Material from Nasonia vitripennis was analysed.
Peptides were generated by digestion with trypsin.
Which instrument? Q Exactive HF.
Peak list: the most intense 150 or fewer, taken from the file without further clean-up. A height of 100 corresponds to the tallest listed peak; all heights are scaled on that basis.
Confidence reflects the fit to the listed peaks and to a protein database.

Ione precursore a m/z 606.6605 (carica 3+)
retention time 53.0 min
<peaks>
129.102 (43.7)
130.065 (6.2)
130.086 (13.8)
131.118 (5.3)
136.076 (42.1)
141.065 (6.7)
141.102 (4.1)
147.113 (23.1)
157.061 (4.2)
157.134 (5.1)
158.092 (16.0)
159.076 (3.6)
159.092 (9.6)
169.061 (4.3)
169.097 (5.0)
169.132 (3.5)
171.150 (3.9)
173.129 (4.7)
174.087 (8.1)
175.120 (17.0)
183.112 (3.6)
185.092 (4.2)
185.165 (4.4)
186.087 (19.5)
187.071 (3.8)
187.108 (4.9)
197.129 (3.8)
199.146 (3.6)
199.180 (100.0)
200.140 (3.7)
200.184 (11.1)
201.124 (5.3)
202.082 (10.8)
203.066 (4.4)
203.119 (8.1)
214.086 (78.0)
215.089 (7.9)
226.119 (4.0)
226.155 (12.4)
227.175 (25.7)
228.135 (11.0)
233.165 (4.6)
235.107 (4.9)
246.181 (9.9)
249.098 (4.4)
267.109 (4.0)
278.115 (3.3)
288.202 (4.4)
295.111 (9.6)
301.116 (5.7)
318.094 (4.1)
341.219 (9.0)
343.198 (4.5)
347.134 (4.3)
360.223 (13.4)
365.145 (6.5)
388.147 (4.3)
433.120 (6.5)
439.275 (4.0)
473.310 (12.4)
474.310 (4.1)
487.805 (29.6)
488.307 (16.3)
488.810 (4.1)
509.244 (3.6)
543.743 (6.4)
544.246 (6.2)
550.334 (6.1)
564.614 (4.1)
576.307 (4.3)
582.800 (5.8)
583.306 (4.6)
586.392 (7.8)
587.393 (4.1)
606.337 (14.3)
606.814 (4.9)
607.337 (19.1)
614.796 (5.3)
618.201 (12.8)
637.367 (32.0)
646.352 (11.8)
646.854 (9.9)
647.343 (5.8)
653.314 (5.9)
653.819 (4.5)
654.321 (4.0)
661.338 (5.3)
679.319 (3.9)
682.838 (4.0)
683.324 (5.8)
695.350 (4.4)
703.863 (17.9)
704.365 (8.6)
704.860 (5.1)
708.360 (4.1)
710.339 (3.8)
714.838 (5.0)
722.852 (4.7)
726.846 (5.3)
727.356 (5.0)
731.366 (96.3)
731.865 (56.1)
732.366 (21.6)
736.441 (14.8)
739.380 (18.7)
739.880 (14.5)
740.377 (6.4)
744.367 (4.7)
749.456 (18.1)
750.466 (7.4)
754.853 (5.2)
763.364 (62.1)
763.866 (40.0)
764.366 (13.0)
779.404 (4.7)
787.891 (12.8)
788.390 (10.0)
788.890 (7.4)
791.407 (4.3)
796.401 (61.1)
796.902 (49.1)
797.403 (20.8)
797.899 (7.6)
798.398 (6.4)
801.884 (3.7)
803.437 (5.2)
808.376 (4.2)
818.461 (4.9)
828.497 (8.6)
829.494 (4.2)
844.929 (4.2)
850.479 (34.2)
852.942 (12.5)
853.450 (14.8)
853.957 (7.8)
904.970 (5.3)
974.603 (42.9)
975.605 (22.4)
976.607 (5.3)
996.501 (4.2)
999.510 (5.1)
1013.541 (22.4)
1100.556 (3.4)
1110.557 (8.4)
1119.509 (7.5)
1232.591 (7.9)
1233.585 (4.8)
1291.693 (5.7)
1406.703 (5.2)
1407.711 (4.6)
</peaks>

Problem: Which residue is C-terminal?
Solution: Lysine, written K.

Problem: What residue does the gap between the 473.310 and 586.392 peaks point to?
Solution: The step is 113.082; leucine or isoleucine (L/I) has residue mass 113.084 and matches it.

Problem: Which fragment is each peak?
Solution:
129.102  y1-H2O
130.086  y1-NH3
136.076  imm. Y
147.113  y1
199.180  a2
200.184  a2 M+1
227.175  b2
246.181  y2
301.116  int(NAD)
318.094  int(DSD)
341.219  b3
343.198  y3-NH3
360.223  y3
388.147  int(NADS)
433.120  int(DSDD)
439.275  y7²⁺
473.310  y4
474.310  y4 M+1
487.805  y8²⁺
488.307  y8²⁺ M+1
488.810  y8²⁺ M+2
586.392  y5
587.393  y5 M+1
646.352  y11²⁺
646.854  y11²⁺ M+1
695.350  y12-NH3²⁺
703.863  y12²⁺
704.365  y12²⁺ M+1
739.380  y13²⁺
739.880  y13²⁺ M+1
740.377  y13²⁺ M+2
749.456  y6
750.466  y6 M+1
787.891  y14-NH3²⁺
788.390  y14-NH3²⁺ M+1
788.890  y14-NH3²⁺ M+2
796.401  y14²⁺
796.902  y14²⁺ M+1
797.403  y14²⁺ M+2
797.899  y14²⁺ M+3
852.942  y15²⁺
853.450  y15²⁺ M+1
853.957  y15²⁺ M+2
974.603  y8
975.605  y8 M+1
976.607  y8 M+2
1232.591  b11
1233.585  b11 M+1
1291.693  y11
1406.703  y12
1407.711  y12 M+1

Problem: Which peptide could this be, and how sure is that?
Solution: IINADSDDPKYIINVK (99%)

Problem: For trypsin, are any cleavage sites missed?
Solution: Yes, 1: after K10.